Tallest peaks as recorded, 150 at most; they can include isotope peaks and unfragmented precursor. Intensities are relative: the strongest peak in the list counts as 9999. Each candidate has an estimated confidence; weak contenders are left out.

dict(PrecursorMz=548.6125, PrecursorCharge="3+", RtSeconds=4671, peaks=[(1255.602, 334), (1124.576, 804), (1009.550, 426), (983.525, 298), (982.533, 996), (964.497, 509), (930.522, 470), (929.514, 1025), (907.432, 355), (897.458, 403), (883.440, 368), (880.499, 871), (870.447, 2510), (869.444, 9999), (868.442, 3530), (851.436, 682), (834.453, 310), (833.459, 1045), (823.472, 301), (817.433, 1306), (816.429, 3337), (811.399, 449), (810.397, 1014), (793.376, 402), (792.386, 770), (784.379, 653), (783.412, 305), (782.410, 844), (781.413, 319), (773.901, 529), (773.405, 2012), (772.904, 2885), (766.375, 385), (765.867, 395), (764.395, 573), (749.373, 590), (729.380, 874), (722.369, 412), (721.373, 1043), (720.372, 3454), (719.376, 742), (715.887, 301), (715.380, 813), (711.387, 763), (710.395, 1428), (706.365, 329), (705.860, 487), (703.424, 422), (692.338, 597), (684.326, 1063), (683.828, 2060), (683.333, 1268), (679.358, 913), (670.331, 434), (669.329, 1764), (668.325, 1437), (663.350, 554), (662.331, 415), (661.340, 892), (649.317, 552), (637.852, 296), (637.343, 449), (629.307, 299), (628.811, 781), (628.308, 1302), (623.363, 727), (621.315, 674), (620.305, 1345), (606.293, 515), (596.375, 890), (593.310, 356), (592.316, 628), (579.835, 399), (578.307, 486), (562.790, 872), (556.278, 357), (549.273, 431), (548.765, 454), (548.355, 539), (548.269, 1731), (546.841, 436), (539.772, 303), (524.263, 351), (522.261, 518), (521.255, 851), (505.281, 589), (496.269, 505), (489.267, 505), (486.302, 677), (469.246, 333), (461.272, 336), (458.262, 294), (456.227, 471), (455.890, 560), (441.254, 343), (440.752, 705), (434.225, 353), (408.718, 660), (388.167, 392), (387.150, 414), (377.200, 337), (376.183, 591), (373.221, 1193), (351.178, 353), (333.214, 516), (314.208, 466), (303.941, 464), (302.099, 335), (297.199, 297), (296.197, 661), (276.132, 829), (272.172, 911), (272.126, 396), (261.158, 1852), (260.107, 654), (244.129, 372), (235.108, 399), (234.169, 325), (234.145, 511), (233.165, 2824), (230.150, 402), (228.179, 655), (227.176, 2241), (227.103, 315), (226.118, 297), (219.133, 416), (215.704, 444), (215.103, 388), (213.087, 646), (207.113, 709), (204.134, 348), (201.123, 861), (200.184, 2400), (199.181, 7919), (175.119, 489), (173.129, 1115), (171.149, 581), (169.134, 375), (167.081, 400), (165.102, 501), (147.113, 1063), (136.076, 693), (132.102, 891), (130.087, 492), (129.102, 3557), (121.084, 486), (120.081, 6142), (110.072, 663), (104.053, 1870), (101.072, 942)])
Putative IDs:
#1 IFQMDEGLSHITPR	firm
Error: +1.2 ppm
Bonds covered: 13 of 13
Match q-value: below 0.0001
Fragment assignments: {"101.072": "immonium Q", "104.053": "immonium M", "110.072": "immonium H", "120.081": "immonium F", "121.084": "immonium F isotope", "175.119": "y1", "233.165": "a2", "234.169": "a2 isotope", "261.158": "b2", "272.172": "y2", "302.099": "internal-DEG", "373.221": "y3", "440.752": "y8++", "441.254": "y8++ isotope", "486.302": "y4", "496.269": "y9-H2O++", "505.281": "y9++", "562.790": "y10++", "623.363": "y5", "628.308": "y11++", "628.811": "y11++ isotope", "629.307": "y11++ 2nd isotope", "683.333": "y12-H2O++", "683.828": "y12-NH3++", "684.326": "y12-NH3++ isotope", "692.338": "y12++", "710.395": "y6", "765.867": "y13++", "766.375": "y13++ isotope", "823.472": "y7", "880.499": "y8", "1009.550": "y9", "1124.576": "y10", "1255.602": "y11"}
Another precursor seems to contribute: GGHVNLTMLGAMQVSK, charge 3, m/z 548.29; its peaks: y1 147.113, y2 234.145, y3 333.214, b4 351.178, y4 461.272, b6 578.307, y5 592.316, y6 663.350, y7 720.372, b8 810.397, y8 833.459, y9 964.497

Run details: Organism of origin: Mus musculus. Sample details: genotype: wild type; health: healthy. Digest: trypsin. The instrument in this experiment was Q Exactive HF-X; ions were fragmented by HCD.